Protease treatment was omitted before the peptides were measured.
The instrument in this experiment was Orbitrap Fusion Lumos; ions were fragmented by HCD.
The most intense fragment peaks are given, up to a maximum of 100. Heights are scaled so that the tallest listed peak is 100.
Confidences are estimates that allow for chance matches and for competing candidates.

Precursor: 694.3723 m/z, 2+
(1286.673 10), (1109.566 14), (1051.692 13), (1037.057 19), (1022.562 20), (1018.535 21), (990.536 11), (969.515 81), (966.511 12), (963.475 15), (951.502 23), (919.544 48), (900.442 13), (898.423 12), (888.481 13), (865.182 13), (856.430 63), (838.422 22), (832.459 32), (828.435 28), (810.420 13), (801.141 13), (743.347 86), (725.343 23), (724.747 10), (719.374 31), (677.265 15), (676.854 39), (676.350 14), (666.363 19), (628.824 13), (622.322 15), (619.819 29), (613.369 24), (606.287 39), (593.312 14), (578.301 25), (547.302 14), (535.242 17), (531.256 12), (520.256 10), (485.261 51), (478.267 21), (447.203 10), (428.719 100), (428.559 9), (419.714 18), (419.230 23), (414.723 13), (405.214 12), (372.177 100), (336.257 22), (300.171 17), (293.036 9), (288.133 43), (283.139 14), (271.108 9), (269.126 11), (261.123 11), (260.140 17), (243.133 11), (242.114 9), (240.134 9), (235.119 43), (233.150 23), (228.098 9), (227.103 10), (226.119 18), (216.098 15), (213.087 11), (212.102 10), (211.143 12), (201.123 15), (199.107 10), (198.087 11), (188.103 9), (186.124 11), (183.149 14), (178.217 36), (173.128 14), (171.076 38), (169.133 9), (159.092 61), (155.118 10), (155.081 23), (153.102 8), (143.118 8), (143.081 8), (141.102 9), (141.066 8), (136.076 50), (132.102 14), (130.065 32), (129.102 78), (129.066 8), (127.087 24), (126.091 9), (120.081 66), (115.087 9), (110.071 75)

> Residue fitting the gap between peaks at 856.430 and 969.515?
The peaks are 113.085 apart, matching leucine or isoleucine (L/I) with residue mass 113.084.

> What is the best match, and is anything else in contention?
HPELEHIIWTL, probability 99%

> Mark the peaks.
110.071 (immonium H), 132.102 (y1+), 159.092 (immonium W), 233.150 (y2+), 235.119 (b2+), 372.177 (b6++), 419.230 (y3+), 419.714 (b7-H2O++), 428.719 (b7++), 485.261 (b8++), 578.301 (b9++), 606.287 (b5+), 619.819 (b10-H2O++), 628.824 (b10++), 719.374 (internal PELEHI), 725.343 (b6-H2O+), 743.347 (b6+), 828.435 (a7+), 838.422 (b7-H2O+), 856.430 (b7+), 951.502 (b8-H2O+), 969.515 (b8+)